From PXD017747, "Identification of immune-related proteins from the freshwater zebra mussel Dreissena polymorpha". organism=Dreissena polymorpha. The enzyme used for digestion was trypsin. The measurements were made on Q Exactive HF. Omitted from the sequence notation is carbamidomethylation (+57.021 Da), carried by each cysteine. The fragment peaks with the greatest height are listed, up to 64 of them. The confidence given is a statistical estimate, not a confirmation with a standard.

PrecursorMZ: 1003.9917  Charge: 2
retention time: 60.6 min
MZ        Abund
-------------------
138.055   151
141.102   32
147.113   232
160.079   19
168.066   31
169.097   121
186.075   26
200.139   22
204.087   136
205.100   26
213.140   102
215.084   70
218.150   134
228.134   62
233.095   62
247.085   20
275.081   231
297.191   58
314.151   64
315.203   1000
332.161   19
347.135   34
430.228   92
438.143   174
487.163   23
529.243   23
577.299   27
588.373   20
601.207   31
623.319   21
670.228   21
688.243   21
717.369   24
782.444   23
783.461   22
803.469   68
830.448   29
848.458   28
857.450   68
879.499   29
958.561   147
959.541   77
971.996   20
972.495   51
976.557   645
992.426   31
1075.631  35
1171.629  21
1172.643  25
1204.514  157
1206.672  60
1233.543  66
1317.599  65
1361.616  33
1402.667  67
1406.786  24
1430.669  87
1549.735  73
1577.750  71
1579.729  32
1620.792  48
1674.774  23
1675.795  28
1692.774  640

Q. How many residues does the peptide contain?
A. Its length is 17 residues.

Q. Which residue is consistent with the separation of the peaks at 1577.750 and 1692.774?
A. The spacing comes out at 115.024. That corresponds to aspartate (D), residue mass 115.027.

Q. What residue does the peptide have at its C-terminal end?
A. Lysine, i.e. K.

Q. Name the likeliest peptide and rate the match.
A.
1. MTVQTCDRPDLIFDPAK (99%)

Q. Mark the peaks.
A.
mz,ion
147.11,y1
218.15,y2
315.20,y3
430.23,y4
577.30,y5
803.47,y7
1171.63,y10
1675.80,y14
233.10,b2
332.16,b3
992.43,b8
1204.51,b10
1317.60,b11
1430.67,b12
1577.75,b13
1692.77,b14
200.14,y2-H2O
297.19,y3-H2O
215.08,b2-H2O
314.15,b3-H2O
1674.77,b14-H2O
205.10,a2
141.10,int PA-CO
169.10,int PA
228.13,int VQ

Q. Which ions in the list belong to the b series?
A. b2, b3, b8, b10, b11, b12, b13 and b14.

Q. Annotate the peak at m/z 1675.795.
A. The peak at m/z 1675.795 is the ion y14, which here means the last 14 residues (QTCDRPDLIFDPAK), charge 1+.

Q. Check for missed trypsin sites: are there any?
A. The peptide contains none.